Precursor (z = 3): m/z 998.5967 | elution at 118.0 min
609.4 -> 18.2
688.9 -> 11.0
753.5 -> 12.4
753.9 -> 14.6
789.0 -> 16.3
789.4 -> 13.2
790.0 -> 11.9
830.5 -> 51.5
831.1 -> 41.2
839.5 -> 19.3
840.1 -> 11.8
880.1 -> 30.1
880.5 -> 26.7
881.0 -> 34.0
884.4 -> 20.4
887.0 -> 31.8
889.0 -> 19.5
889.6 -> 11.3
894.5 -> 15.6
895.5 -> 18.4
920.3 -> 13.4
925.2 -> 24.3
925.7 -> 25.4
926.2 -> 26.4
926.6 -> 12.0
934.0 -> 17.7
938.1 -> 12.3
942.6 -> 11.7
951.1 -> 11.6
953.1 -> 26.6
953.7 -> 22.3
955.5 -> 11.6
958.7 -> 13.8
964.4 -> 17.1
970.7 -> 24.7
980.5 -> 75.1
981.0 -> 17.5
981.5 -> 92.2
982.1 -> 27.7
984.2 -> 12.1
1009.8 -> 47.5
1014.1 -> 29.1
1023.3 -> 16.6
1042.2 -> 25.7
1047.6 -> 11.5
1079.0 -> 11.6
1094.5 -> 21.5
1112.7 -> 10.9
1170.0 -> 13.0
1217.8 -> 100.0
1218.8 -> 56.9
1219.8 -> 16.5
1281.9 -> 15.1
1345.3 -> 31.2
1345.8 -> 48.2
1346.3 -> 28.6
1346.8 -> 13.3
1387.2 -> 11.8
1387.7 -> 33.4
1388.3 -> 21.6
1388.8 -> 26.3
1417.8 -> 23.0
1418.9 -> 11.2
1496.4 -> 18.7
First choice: HGAK[iTRAQ8plex]LLYAFAEATVPK[iTRAQ8plex]VTVITR 45%
Fragment ions:
- 1217.8: y8
- 1218.8: y8 iso1
- 880.1: b14-H2O++
- 953.1: y21+++
- 1417.8: y10
- 889.0: b14++
- 839.5: b13++
- 609.4: y8++
- 789.0: b12++
- 753.5: b11++
- 1418.9: y10 iso1
- 688.9: b10++

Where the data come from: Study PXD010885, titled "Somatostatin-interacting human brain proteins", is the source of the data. This one is from Homo sapiens. Experimental condition: material: brain frontal lobe extract; clinical group: non-dementia postmortem; extract: streptavidin affinity capture eluate with biotinylated somatostatin peptide baits; mixed baits: SST28, SST14, SST14Δ7–10 control. The enzyme used for digestion was trypsin. The mass spectrometer used was Orbitrap Fusion ETD, with CID as the fragmentation method. Fragment masses are of low resolution, good to about 0.5 m/z.